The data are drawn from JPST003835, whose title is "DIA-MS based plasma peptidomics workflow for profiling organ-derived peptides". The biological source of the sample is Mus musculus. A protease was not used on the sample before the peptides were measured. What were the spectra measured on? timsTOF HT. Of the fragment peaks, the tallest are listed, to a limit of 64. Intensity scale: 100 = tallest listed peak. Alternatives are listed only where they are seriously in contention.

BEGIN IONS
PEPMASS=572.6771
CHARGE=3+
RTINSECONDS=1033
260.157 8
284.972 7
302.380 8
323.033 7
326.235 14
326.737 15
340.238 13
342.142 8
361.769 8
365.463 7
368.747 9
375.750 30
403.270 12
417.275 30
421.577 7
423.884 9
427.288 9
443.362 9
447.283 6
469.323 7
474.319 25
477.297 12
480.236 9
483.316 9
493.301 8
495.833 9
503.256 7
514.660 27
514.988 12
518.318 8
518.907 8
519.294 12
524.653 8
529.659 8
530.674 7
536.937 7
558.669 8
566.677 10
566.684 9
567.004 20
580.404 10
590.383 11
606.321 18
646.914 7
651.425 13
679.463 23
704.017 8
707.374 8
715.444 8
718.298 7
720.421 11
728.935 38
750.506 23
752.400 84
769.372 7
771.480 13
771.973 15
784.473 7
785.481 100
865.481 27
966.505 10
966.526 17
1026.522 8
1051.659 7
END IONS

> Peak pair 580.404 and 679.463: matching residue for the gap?
The match is valine (V): gap 99.059, residue mass 99.068.

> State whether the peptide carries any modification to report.
None to report.

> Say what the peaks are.
y2 at 260.157, y4 at 480.236, y7 at 752.400, y8 at 865.481, y9 at 966.526, y10++ at 519.294, b5 at 580.404, b6 at 679.463, b6++ at 340.238, b7 at 750.506, b7++ at 375.750, b10 at 1051.659, b11++ at 590.383, b14++ at 728.935, b15++ at 785.481, b8-H2O++ at 417.275, b14-NH3++ at 720.421, precursor-H2O+++ at 566.677, precursor-NH3+++ at 567.004

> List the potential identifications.
VRKPVVATISKGGYLQ (prob. 0.99)

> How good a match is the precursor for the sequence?
The calculated m/z equals 572.6771; accordingly, the error equals 0.0 ppm.